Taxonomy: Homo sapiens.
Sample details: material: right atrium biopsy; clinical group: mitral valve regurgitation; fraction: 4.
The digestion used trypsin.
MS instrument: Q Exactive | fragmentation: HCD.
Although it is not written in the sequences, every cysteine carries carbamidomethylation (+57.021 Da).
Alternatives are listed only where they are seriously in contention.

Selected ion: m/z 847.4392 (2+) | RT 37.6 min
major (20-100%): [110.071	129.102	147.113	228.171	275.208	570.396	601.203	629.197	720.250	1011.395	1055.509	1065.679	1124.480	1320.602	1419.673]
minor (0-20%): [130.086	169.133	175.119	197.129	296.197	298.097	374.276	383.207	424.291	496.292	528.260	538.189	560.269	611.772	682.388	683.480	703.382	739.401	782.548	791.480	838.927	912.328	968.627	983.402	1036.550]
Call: TDDCHPWVLPVVKK
Probability: 99%
Calculated monoisotopic mass: 1692.8658 Da; Matched intensity: 80%; Backbone bonds with an ion: 9 of 13; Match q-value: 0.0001; Protein: Aspartate aminotransferase, cytoplasmic (GOT1, P17174); Residues: 43-56; Organism: Homo sapiens; Precursor neutral mass: 1692.864 Da; Stretches of unproven order: T1-D2, D3-H5, P10-V11
Ion assignments:
y1-H2O: 129.102
y9: 1065.679
b9: 1124.480
b5: 629.197
a5: 601.203
y2: 275.208
y5: 570.396
b8: 1011.395
b11: 1320.602
H immonium: 110.071
int(VK): 228.171
b12: 1419.673
y1: 147.113
y3: 374.276
b7: 912.328
int(PV): 197.129
y6: 683.480
int(PWV): 383.207
int(CH): 298.097
int(PWVL): 496.292
a8: 983.402
int(PVV): 296.197
y1-NH3: 130.086
int(PVVK): 424.291
y12++: 739.401
int(PV-CO): 169.133
y8: 968.627
y7: 782.548
prec-NH3++: 838.927